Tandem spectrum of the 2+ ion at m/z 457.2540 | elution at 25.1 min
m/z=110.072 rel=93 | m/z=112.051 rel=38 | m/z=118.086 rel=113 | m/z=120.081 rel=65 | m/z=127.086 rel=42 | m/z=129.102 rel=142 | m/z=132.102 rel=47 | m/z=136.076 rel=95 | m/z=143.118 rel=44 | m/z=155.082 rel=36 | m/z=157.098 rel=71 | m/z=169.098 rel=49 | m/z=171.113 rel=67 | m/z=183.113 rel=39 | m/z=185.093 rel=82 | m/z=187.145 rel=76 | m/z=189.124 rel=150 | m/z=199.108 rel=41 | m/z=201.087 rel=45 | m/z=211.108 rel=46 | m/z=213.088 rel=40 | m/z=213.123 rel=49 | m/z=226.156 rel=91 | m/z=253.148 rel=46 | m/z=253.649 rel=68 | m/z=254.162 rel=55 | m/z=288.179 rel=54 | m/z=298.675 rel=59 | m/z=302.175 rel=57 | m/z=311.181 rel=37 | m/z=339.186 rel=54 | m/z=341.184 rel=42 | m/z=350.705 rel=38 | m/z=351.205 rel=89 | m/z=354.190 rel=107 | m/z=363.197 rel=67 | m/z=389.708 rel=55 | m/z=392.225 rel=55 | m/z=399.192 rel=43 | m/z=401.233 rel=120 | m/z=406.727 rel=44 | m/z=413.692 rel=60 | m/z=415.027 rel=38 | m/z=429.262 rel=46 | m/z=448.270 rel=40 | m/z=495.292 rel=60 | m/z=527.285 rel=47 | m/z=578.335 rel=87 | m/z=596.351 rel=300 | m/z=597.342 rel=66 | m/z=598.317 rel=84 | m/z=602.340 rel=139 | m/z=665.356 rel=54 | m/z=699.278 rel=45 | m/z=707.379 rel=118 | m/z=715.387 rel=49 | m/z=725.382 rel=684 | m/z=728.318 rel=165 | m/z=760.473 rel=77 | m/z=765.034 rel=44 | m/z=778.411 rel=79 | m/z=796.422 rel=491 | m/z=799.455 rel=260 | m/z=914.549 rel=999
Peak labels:
ion	m/z
y1 +V	118.086
y2 +A	189.124
y8(2+)	406.727
b2 +TP	199.108
b5 +KPA	495.292
b6 +T	596.351
b6(2+)	298.675
b7 +E	725.382
b7(2+)	363.197
b8 +A	796.422
b6-H2O	578.335
b7-H2O	707.379
b7-H2O(2+)	354.190
b8-H2O	778.411
b8-H2O(2+)	389.708
a2	171.113
Peptide call: TPKPATEAV
Posterior probability: 99%
PTMs: none; Molecular formula: C40H68N10O14; Explained intensity: 38%; Bond coverage: 6 of 8; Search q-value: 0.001; Source protein: Peroxynitrite isomerase THAP4 (THAP4, Q8WY91); Organism: Homo sapiens; Neutral mass: 912.493 Da; Order not shown by the fragments: K3-A5

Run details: Sample source (organism): Homo sapiens. Recorded for this sample: material: primary tumor tissue (colon); clinical group: colorectal adenocarcinoma; extract: HLA class I peptides (W6/32 immunoprecipitation). Protease digestion: not performed. Mass spectrometer used: Orbitrap Ascend.